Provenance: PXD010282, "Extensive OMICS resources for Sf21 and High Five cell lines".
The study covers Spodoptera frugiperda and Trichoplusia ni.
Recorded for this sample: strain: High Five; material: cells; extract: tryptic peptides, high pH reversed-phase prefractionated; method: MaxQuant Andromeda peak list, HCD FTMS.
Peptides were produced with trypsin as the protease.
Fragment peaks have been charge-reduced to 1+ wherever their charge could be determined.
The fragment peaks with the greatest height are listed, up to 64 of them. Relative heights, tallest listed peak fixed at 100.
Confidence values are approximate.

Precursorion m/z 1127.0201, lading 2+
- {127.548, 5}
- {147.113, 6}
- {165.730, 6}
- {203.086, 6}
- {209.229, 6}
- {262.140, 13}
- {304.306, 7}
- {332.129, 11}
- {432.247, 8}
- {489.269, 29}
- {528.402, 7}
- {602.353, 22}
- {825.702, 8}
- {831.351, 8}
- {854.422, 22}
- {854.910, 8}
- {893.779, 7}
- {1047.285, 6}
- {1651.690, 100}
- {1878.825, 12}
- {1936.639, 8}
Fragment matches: 147.113 -> y1, 262.140 -> y2, 432.247 -> y4, 489.269 -> y5, 602.353 -> y6, 854.422 -> y15²⁺, 203.086 -> b2, 332.129 -> b3, 1651.690 -> b14, 1878.825 -> b17
Best match: AMEVDERPTEQYSDIGGLDK, almost certain
Precursor mass error: -0.5 ppm
Backbone bonds with an ion: 9 of 19
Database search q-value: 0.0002
Neutral mass: 2252.026 Da
Residues the ladder does not order: A1-M2, V4-D5, E6-D14